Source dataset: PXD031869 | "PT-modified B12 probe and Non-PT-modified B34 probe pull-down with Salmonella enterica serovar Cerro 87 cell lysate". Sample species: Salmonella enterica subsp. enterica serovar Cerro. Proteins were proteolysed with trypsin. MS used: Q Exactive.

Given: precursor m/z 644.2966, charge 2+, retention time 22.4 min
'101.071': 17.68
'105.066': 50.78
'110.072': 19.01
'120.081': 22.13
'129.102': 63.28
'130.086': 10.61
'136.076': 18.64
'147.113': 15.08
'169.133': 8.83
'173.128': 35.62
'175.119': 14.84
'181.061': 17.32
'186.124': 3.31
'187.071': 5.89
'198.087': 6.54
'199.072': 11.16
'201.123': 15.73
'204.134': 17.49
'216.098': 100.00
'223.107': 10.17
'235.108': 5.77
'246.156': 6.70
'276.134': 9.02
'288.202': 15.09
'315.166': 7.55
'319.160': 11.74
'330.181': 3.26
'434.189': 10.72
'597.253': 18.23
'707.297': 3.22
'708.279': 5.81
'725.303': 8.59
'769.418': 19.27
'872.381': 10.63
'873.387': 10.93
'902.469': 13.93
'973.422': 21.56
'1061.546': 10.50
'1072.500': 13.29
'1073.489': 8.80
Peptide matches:
1) SQVTFQYDDGK (99%)
PTMs: none; Formula: C56H82N14O21; Mass error: +0.6 ppm; Matched intensity: 69%; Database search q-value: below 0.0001; Measured neutral mass: 1286.579 Da
Ion assignments:
  147.113 y1
  204.134 y2
  319.160 y3
  434.189 y4
  597.253 y5
  725.303 y6
  872.381 y7
  973.422 y8
  1072.500 y9
  216.098 b2
  315.166 b3
  129.102 y1-H2O
  130.086 y1-NH3
  186.124 y2-H2O
  707.297 y6-H2O
  708.279 y6-NH3
  198.087 b2-H2O
  199.072 b2-NH3
  173.128 int. VT-CO
  201.123 int. VT
  276.134 int. FQ
  101.071 Imm-Q
  120.081 Imm-F
  136.076 Imm-Y
  873.387 y7 13C